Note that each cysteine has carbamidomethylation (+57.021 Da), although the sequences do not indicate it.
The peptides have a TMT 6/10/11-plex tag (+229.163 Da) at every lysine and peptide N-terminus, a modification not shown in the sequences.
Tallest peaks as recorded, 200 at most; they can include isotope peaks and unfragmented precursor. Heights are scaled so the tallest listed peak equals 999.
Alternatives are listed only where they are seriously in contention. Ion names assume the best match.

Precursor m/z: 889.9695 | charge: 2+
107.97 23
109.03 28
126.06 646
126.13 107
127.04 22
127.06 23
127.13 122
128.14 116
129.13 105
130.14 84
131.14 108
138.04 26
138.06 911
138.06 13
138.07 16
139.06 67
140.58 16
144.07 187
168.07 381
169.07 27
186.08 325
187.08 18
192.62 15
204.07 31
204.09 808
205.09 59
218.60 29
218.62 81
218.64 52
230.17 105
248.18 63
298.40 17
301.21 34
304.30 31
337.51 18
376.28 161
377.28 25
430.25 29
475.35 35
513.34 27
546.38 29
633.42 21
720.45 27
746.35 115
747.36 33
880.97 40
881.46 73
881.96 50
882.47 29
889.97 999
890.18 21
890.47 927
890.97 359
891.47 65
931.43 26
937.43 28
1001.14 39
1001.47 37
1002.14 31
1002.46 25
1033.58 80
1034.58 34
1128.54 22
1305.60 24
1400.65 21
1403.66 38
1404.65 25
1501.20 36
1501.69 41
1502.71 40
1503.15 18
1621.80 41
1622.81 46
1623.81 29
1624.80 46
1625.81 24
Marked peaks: 376.28 is y1 +K | 475.35 is y2 +V | 546.38 is y3 +A | 633.42 is y4 +S | 720.45 is y5 +S | 1033.58 is y8 +GQQ | 301.21 is b1 +A | 430.25 is b2 +E | 746.35 is b5 +NSD | 931.43 is b7 +GQ | 1403.66 is b12 | 880.97 is p-H2O^2 | 881.46 is p-NH3^2 | 889.97 is p^2 | 230.17 is intact tag | 126.13 is reporter ion | 127.13 is reporter ion | 128.14 is reporter ion | 129.13 is reporter ion | 130.14 is reporter ion | 131.14 is reporter ion | 377.28 is y1 M+1 | 747.36 is b5 M+1 | 881.96 is p-NH3^2 M+1 | 890.47 is p^2 M+1 | 890.97 is p^2 M+2 | 891.47 is p^2 M+3 | 1034.58 is y8 M+1 | 1404.65 is b12 M+1
Interpretation: AENSDGQQSSAVK [99%]
Mass error: +1.8 ppm; Share of listed intensity explained: 47%; Source protein: MICOS complex subunit Mic25 (Chchd6, D4A7N1); Position in protein: 100-112; Protein's organism: Rattus norvegicus; Observed mass: 1777.924 Da

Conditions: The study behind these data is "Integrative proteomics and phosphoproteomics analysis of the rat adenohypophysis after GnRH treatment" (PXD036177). The specimen is from Rattus norvegicus. Recorded for this sample: material: adenohypophysis; multiplexed conditions: negative control and GnRH (gonadorelin) treated. Proteolysis: trypsin. Data were collected with HCD fragmentation on Q Exactive HF.